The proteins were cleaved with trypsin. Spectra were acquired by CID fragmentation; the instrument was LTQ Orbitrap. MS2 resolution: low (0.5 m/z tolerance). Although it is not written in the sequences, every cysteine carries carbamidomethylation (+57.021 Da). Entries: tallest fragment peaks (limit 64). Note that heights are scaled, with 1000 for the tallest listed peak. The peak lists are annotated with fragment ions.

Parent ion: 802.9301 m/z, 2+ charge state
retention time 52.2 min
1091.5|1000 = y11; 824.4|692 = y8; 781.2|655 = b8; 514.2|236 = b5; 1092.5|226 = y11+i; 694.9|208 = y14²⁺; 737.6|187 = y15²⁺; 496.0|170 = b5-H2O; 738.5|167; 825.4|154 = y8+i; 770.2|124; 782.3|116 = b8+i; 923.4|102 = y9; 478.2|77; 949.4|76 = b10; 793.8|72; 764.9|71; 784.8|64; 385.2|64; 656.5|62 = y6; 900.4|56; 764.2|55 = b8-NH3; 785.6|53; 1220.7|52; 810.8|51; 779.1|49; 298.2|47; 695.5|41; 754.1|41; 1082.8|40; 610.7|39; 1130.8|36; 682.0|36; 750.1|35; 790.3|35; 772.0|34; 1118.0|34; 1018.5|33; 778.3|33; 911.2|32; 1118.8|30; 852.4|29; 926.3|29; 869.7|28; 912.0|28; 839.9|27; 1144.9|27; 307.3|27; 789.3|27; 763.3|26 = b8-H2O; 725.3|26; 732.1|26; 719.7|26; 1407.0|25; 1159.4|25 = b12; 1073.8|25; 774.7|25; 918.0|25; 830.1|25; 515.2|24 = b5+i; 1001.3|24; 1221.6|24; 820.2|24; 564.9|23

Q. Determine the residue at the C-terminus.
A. Lysine, i.e. K.

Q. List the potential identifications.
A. {"[Carbamyl]-SSPAQPAVPAPLADLK": "probable"}

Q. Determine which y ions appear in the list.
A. y6, y8, y9, y11, y14 and y15.